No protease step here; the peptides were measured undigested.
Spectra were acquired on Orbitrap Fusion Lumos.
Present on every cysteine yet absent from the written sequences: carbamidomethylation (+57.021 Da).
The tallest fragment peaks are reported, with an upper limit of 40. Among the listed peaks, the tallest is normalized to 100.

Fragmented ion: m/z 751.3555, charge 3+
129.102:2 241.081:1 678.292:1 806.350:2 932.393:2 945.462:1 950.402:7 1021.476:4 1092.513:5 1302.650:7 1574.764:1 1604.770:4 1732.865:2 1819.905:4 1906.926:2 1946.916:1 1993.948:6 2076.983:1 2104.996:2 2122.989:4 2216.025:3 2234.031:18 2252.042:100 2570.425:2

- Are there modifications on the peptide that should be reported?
  Yes. To report: acetylation on the N-terminus.

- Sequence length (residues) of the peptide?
  A total of 21 residues.

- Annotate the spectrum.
  y6 (678.292); y7 +Q (806.350); y9 +SK (1021.476); y10 +A (1092.513); y12 +PL (1302.650); y15 +SSQ (1604.770); y16 +K (1732.865); y17 +S (1819.905); y18 +S (1906.926); y19 +S (1993.948); y20 +E (2122.989); b9 (950.402); b15 (1574.764); b18 +EKD (1946.916); b20 +GT (2104.996); y18-NH3^2 (945.462); b2-H2O (241.081); b9-H2O (932.393); parent (2252.042)

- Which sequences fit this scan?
  [Acetyl]-SESSSKSSQPLASKQEKDGTE
ID confidence: secure, 99%
Next best: none

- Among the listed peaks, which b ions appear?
  b9, b15, b18 and b20.

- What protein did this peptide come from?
  High mobility group protein HMG-I/HMG-Y (HMGA1, P17096, Homo sapiens), residues 2 to 22.

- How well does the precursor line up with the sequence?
  That is an error of -0.2 ppm, since the calculated m/z is 751.3557.